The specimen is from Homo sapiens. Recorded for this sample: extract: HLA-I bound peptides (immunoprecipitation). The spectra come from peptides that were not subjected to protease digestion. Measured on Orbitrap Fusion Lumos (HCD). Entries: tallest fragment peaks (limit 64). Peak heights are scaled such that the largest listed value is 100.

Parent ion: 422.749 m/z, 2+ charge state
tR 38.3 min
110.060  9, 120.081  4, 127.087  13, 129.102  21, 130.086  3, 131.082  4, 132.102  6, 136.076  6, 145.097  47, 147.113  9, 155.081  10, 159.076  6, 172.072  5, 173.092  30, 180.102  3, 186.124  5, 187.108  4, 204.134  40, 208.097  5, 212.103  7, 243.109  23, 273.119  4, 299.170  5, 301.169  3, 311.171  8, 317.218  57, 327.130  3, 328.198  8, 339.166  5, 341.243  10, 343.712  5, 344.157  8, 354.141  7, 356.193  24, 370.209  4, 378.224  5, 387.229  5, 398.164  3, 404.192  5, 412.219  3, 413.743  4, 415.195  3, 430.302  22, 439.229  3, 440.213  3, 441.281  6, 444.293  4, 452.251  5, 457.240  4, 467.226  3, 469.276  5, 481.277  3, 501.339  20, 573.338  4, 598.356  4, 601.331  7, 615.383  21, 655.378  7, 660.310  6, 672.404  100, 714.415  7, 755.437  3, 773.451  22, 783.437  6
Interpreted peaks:
- y1-H2O, 129.102
- y1-NH3, 130.086
- internal TG-CO, 131.082
- a2, 145.097
- y1, 147.113
- b2-H2O, 155.081
- internal TG, 159.076
- internal GN, 172.072
- b2, 173.092
- y2-H2O, 186.124
- y2-NH3, 187.108
- y2, 204.134
- b3-H2O, 212.103
- internal GNA, 243.109
- internal TGN, 273.119
- internal NAI, 299.170
- y3, 317.218
- b4-NH3, 327.130
- b4, 344.157
- internal GNAI, 356.193
- y8-H2O^2+, 378.224
- y8^2+, 387.229
- b5-NH3, 398.164
- precursor-H2O^2+, 413.743
- b5, 415.195
- y4, 430.302
- y5, 501.339
- y6-NH3, 598.356
- y6, 615.383
- y7-NH3, 655.378
- y7, 672.404
- y8-H2O, 755.437
- y8, 773.451
Ranking: {"ATGNAILGK": "99%"}
Modified residues: none
Elemental formula: C36H65N11O12
Intensity explained: 76%
Bond coverage: 8 of 8
From protein: GTPase IMAP family member 8 (GIMAP8, Q8ND71)
Protein positions: 25-33
Neutral mass: 843.483 Da
Stretches of unproven order: none